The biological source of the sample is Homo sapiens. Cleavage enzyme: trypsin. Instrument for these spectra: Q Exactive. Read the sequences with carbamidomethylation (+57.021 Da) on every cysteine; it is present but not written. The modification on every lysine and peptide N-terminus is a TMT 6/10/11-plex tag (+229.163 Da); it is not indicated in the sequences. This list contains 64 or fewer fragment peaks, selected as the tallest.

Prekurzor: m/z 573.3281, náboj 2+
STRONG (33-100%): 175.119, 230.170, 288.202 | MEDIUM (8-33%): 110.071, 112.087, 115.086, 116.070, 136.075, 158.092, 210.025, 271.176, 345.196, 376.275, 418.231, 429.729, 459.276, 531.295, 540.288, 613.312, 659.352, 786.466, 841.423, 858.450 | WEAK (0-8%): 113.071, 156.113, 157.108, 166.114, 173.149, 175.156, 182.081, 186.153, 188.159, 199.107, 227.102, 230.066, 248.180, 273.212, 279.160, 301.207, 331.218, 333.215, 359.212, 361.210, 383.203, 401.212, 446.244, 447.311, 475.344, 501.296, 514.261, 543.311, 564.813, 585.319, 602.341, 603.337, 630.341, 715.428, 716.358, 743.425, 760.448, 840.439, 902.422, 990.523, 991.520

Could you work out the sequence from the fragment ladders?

Precursor neutral mass is 1144.642 Da (m/z 573.3281, charge state 2+).

b series from the N-terminal end, starting value H+ (1.007):
b1 345.196: +344.189 = D with the terminal +229.16
b2 501.296: +156.100 = R
b3 630.341: +129.045 = E
b4 743.425: +113.084 = L/I
b5 858.450: +115.025 = D
What is left from the last b ion to MH+ less water: 269.19 = possibly L/I + R

So far the sequence reads DRELD{269.19}, with masses in place of the unread parts. Each L may be isoleucine.

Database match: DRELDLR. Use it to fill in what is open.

LR accounts for the 269.19 gap (calc. 269.185).
Its calculated mass is 1144.640 Da, and the precursor gives 1144.642.

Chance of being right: 0.95
Annotated peaks:
175.12 y1
288.20 y2
345.20 b1
501.30 b2
630.34 b3
743.43 b4
858.45 b5
429.73 b5(2+)
157.11 y1-H2O
158.09 y1-NH3
271.18 y2-NH3
613.31 b3-NH3
840.44 b5-H2O
841.42 b5-NH3
602.34 a3
715.43 a4
564.81 p-NH3(2+)
514.26 internal RELD
112.09 imm R-NH3
230.17 intact tag